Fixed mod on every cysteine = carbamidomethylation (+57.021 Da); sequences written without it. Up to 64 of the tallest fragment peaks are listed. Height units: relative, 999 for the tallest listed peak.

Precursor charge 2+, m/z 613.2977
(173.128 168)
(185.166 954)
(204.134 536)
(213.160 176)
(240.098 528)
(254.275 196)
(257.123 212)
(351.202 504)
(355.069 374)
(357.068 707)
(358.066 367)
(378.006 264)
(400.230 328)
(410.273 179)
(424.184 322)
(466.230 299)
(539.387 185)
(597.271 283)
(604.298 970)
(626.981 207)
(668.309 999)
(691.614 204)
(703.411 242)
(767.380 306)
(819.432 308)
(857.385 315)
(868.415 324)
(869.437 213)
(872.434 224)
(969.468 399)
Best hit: QQTTVAMDFGK (0.99)
PTMs: none; Calculated mass: 1224.5809 Da; Precursor mass error: -0.0 ppm; Matched intensity: 50%; Cleavages seen: 8 of 10; From protein: GTP-binding protein (aq_1844, O67698); Taxon: Aquifex aeolicus; Neutral mass: 1224.581 Da
Fragment assignments:
(173.128 168) unknown
(185.166 954) unknown
(204.134 536) y2
(213.160 176) unknown
(240.098 528) b2-NH3
(254.275 196) unknown
(257.123 212) b2
(351.202 504) y3
(355.069 374) unknown
(357.068 707) unknown
(358.066 367) unknown
(378.006 264) unknown
(400.230 328) unknown
(410.273 179) unknown
(424.184 322) unknown
(466.230 299) y4
(539.387 185) unknown
(597.271 283) y5
(604.298 970) precursor-H2O^2
(626.981 207) unknown
(668.309 999) y6
(691.614 204) unknown
(703.411 242) unknown
(767.380 306) y7
(819.432 308) unknown
(857.385 315) b8-H2O
(868.415 324) y8
(869.437 213) unknown
(872.434 224) unknown
(969.468 399) y9

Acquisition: The sample originates from Aquifex aeolicus. Conditions of this sample: strain: VF5; material: cells; medium: SME mineral medium with H2/CO2 and thiosulfate; time: late exponential phase; extract: soluble fraction. The digesting enzyme was trypsin. Acquisition details: instrument Q Exactive, fragmentation HCD.